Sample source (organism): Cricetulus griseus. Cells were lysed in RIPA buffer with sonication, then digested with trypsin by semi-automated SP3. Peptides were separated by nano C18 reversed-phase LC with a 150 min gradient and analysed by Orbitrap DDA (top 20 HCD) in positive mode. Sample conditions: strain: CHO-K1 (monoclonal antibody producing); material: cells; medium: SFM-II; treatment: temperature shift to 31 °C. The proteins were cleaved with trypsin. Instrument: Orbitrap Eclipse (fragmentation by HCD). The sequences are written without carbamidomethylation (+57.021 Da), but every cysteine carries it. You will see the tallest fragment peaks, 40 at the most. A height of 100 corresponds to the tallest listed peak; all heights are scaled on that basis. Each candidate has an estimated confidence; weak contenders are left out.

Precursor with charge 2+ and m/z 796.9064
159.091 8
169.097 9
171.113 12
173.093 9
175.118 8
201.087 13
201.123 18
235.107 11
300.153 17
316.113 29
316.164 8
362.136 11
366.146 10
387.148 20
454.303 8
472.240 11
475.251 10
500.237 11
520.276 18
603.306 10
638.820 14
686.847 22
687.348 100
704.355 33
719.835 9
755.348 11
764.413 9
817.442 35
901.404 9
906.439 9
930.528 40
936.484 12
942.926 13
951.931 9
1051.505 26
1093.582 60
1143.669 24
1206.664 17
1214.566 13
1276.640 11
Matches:
  AEDALYLLTQQAEK (prob. 99%)
PTMs: none
Chemical formula: C70H113N17O25
Precursor mass error: -7.0 ppm
Matched intensity: 43%
Backbone bonds with an ion: 9 of 13
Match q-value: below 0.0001
Identified fragments:
159.091 8 ?
169.097 9 ?
171.113 12 ?
173.093 9 a(2)
175.118 8 ?
201.087 13 b(2)
201.123 18 ?
235.107 11 ?
300.153 17 internal DAL
316.113 29 b(3)
316.164 8 ?
362.136 11 ?
366.146 10 ?
387.148 20 b(4)
454.303 8 ?
472.240 11 a(5)
475.251 10 y(4)
500.237 11 b(5)
520.276 18 ?
603.306 10 y(5)
638.820 14 ?
686.847 22 ?
687.348 100 ?
704.355 33 y(6)
719.835 9 ?
755.348 11 ?
764.413 9 ?
817.442 35 y(7)
901.404 9 ?
906.439 9 ?
930.528 40 y(8)
936.484 12 ?
942.926 13 ?
951.931 9 ?
1051.505 26 ?
1093.582 60 y(9)
1143.669 24 ?
1206.664 17 y(10)
1214.566 13 ?
1276.640 11 ?